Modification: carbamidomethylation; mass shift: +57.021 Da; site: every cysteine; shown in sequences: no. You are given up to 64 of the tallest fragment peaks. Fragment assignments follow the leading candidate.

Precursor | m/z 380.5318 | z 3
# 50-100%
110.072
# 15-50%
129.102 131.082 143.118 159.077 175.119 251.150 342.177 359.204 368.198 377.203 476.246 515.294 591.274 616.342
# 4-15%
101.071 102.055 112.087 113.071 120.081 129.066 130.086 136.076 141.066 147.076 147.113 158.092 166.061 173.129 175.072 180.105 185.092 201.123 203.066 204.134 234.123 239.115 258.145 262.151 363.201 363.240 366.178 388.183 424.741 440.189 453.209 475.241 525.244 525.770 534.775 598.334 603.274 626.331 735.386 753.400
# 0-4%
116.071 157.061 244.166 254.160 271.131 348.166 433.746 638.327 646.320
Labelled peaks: {"175.119": "y1", "262.151": "y2", "359.204": "y3", "180.105": "y3 2+", "515.294": "y5", "616.342": "y6", "753.400": "y7", "377.203": "y7 2+", "433.746": "y8 2+", "534.775": "y10 2+", "159.077": "b2", "158.092": "y1-NH3", "342.177": "y3-NH3", "598.334": "y6-H2O", "735.386": "y7-H2O", "368.198": "y7-H2O 2+", "424.741": "y8-H2O 2+", "525.770": "y10-H2O 2+", "141.066": "b2-H2O", "131.082": "a2", "175.072": "int SN[Deamidated]-CO", "185.092": "int PS", "203.066": "int SN[Deamidated]", "239.115": "int HT", "251.150": "int LH", "258.145": "int TGV", "366.178": "int N[Deamidated]LH", "453.209": "int SN[Deamidated]LH", "110.072": "H immonium", "112.087": "R-NH3 immonium"}
Candidate peptides:
  ASN[Deamidated]LHTGVPSR: secure, 99%
Modified residues: deamidation on N3; Formula: C47H78N16O17; Mass error: +0.4 ppm; Matched intensity: 63%; Precursor neutral mass: 1138.574 Da; Residues the ladder does not order: G7-V8

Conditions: Digestion of the proteins employed trypsin. Tandem mass spectra were obtained on Q Exactive HF by means of HCD fragmentation.